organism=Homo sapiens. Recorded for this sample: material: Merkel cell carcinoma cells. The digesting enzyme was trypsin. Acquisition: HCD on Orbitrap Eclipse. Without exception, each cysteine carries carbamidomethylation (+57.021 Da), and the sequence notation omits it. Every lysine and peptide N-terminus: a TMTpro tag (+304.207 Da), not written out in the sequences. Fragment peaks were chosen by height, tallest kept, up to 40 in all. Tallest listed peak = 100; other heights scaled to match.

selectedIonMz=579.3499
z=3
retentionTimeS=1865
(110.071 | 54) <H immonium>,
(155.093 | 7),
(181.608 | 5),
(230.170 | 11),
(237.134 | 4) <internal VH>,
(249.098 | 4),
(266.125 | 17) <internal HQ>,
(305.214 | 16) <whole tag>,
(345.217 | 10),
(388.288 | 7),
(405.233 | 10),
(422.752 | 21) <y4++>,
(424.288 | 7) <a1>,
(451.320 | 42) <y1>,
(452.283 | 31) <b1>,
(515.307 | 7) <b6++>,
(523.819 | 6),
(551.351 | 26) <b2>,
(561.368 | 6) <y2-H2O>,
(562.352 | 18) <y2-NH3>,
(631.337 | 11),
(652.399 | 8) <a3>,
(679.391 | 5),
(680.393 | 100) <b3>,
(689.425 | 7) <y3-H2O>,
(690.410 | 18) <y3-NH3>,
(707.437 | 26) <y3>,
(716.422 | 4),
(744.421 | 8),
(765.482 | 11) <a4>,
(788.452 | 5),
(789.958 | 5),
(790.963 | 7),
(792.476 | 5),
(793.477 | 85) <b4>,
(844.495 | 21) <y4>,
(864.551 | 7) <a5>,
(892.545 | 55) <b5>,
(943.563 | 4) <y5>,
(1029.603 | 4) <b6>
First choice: FVELVHQQK (prob. 99%)
Chemical formula: C68[13C]14H132N16[15N]4O20
Monoisotopic mass: 1735.0278 Da
Backbone bonds with an ion: 7 of 8
From protein: THO complex subunit 2 (THOC2, Q8NI27)
Position in protein: 999-1007
Protein's organism: Homo sapiens
Order taken from the database: none